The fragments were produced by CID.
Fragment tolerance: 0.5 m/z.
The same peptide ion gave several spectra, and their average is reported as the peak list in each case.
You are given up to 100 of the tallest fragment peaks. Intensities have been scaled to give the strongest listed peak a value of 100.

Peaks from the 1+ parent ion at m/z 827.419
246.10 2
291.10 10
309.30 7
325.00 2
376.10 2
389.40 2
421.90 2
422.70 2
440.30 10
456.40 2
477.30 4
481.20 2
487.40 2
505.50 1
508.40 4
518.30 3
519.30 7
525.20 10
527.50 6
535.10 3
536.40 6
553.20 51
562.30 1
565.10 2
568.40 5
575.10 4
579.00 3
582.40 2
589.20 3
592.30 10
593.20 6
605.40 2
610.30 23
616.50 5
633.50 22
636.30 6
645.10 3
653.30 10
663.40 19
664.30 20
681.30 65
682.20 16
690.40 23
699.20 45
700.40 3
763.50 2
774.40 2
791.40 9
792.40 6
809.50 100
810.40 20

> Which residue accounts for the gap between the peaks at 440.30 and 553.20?
The interval measures 112.90 and matches leucine or isoleucine (L/I), residue mass 113.08.

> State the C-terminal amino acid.
Lysine, written K.

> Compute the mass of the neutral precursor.
826.412 Da, calculated as (m/z − 1.00728) × 1.

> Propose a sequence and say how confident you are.
1. HGNMLGAK (0.99)

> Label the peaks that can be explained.
- precursor-H2O, 809.50
- b(7), 681.30
- b(5), 553.20
- b(6), 610.30
- y(7), 690.40
- y(6), 633.50
- b(7)-H2O, 663.40
- b(7) M+1, 682.20
- b(6)-H2O, 592.30
- a(5), 525.20
- b(4), 440.30
- a(7), 653.30